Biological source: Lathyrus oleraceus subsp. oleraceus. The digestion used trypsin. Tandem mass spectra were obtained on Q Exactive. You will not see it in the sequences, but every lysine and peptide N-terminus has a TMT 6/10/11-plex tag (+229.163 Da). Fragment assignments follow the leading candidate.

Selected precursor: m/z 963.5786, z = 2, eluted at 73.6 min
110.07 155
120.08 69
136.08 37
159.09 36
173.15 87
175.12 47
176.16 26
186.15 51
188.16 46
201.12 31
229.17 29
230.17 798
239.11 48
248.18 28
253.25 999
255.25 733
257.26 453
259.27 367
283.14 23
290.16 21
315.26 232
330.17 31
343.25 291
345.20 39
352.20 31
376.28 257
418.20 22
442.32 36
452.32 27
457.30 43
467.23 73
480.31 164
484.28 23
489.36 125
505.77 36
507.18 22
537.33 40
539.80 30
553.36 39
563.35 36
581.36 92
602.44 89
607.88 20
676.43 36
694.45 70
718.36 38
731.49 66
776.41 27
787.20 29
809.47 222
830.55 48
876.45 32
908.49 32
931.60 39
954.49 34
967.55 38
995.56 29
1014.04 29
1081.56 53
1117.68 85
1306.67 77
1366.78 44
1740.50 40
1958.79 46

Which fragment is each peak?
ion	m/z
imm. H	110.07
imm. W	159.09
cleaved tag	230.17
a1	315.26
int. TID	330.17
b1	343.25
int. HTI	352.20
y1	376.28
a2	452.32
y6-H2O^2	457.30
int. HTID	467.23
b2	480.31
y2	489.36
b7-H2O^2	539.80
a3	553.36
b3-H2O	563.35
b3	581.36
y3	602.44
b4-H2O	676.43
b4	694.45
y4	731.49
b5	809.47
y5	830.55
y6	931.60
a6	967.55
b6	995.56
y7	1117.68

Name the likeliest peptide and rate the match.
IHTIDWTVELLK
Certainty: firm, 99%
Competing matches: nothing close